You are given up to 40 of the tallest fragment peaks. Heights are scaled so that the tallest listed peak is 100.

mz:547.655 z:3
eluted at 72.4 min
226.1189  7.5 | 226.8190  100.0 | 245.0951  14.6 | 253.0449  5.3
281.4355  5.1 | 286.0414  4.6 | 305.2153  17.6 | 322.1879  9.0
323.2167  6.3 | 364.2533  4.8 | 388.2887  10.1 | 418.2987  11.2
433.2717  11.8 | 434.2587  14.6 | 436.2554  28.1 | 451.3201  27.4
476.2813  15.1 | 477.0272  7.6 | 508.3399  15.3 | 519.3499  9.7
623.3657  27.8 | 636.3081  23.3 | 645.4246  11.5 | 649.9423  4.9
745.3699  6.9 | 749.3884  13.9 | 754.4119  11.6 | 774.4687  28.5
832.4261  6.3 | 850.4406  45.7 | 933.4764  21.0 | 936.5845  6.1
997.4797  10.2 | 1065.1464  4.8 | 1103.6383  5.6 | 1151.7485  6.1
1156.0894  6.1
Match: (tmtpro)-QLVELMN(deam)GK(tmtpro)
Chance of being right: 0.99
Alternative assignments: none close
Formula: C60[13C]14H127N13[15N]4O21S | Theoretical neutral mass: 1639.9464 Da | Matched intensity: 27% | Cleavages seen: 7 of 8 | Protein match: Sensory/regulatory protein RpfC (Bd3430, Q6MHV5) | Position in protein: 431-439 | Taxon: Bdellovibrio bacteriovorus | Residues the ladder does not order: L2-V3
Marked peaks: 305.22 is cleaved tag; 433.27 is b1; 451.32 is y1; 508.34 is y2; 623.37 is y3; 645.42 is b3; 754.41 is y4; 774.47 is b4

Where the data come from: Digestion protease: trypsin. Mass spectrometer: Orbitrap Fusion Lumos.